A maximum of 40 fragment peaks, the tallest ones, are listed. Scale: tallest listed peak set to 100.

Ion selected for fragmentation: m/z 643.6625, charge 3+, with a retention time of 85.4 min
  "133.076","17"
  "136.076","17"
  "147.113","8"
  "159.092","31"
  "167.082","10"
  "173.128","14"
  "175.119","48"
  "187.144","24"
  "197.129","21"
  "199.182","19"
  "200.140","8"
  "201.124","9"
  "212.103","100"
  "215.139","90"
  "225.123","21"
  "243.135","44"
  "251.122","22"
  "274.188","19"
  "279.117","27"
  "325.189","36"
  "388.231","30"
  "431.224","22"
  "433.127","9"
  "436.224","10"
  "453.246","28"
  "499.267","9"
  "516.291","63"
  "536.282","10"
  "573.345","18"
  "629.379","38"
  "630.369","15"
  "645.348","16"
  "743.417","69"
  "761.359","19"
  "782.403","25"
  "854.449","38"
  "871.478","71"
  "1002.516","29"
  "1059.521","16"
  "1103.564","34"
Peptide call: ELMPNLQTMQNLQNVR
Conf.: secure, 99%
Not ruled out: none close
Calculated monoisotopic mass: 1927.9608 Da | Error: +2.5 ppm | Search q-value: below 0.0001
Matched peaks: y1 175.119; int PN 212.103; a2 215.139; b2-H2O 225.123; b2 243.135; y2 274.188; int PNL 325.189; y3 388.231; int PNLQ 453.246; y4-NH3 499.267; y4 516.291; y5 629.379; y6 743.417; y7-NH3 854.449; y7 871.478; y8 1002.516; y9 1103.564

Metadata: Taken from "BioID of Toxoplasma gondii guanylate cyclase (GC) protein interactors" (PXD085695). The sample was taken from Toxoplasma gondii RH. The study looks for proteins that interact with the Toxoplasma gondii guanylate cyclase (GC) complex using BioID proximity labeling. Tachyzoites expressing endogenously tagged GC-BirA-3HA and parental untagged tachyzoites were labeled with biotin, and biotinylated proteins were captured on streptavidin beads and identified by LC-MS/MS, with two biological replicates per line. Conditions of this sample: strain: RH; material: tachyzoites (purified from human foreskin fibroblasts); treatment: biotin 160 µM; time: 18 h; medium: D10 medium on human foreskin fibroblasts; extract: streptavidin pull-down of biotinylated proteins, on-bead trypsin digest. The proteins had been digested by trypsin. MS instrument: Q Exactive.